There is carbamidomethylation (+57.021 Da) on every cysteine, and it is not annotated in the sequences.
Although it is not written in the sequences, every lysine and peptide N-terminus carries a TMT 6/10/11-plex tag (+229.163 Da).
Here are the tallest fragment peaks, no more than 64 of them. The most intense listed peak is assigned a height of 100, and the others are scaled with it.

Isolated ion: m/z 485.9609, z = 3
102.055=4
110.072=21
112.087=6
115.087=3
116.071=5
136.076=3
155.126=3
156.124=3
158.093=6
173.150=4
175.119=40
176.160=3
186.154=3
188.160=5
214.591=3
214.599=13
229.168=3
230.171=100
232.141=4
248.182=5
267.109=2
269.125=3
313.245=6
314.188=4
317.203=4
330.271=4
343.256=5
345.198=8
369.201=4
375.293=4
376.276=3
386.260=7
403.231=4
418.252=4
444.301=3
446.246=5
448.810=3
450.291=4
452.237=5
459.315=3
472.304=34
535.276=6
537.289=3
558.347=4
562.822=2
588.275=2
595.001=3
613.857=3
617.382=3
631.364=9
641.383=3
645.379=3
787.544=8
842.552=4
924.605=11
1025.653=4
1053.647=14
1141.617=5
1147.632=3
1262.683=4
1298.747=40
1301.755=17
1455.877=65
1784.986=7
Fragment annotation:
cleaved tag: 230.171
precursor: 1455.877
y1: 175.119
H immonium: 110.072
b5: 1053.647
b4: 924.605
b3: 787.544
y1-NH3: 158.093
R-NH3 immonium: 112.087
E immonium: 102.055
b1: 317.203
a5: 1025.653
y3: 403.231
b7²⁺: 641.383
Putative IDs:
* SIKHEVER (95%)
Bond coverage: 5 of 7
Neutral mass: 1454.861 Da

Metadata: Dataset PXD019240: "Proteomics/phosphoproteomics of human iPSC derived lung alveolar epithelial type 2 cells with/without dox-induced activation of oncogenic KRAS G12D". The sample was prepared from Homo sapiens. Sample details: strain: iPSC line with NKX2-1 GFP and SFTPC tdTomato reporters; material: iPSC-derived alveolar epithelial type 2 cells; genotype: doxycycline-inducible KRAS G12D in AAVS1; extract: whole proteome; tmt mix: doxycycline vs vehicle. The sample was digested using trypsin. Acquired on Q Exactive HF-X. Fragments with a clear isotope pattern were recalculated as singly charged ions.